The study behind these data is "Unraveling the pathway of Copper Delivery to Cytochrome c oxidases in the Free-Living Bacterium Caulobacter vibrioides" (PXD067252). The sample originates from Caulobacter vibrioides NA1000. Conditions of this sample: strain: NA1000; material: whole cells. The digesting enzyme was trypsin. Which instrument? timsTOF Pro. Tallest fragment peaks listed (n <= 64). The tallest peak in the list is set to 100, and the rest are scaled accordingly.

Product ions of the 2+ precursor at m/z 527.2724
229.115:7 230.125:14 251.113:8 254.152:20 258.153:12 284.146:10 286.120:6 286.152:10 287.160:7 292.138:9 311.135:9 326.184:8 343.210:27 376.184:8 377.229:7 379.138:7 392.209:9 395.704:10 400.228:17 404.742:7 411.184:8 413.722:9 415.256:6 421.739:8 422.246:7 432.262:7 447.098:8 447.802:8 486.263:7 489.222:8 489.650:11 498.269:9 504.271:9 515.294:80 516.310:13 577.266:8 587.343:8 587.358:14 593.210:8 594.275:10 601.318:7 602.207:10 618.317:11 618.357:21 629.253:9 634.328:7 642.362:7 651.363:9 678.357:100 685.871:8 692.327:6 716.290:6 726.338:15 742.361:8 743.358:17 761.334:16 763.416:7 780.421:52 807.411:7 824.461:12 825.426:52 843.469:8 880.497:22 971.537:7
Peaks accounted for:
343.21  y3
515.29  y5
258.15  y5^2
678.36  y6
825.43  y7
229.12  b2
376.18  b3
326.18  y3-NH3
498.27  y5-NH3
807.41  y7-H2O
Sequence: DLFYATPAR
Assignment confidence: firm, 99%
Other candidates: none close
Mods: none | Formula: C49H72N12O14 | Theoretical neutral mass: 1052.5291 Da | Matched intensity: 35% | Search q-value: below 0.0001 | Order not shown by the fragments: D1-L2, A5-T6, P7-R9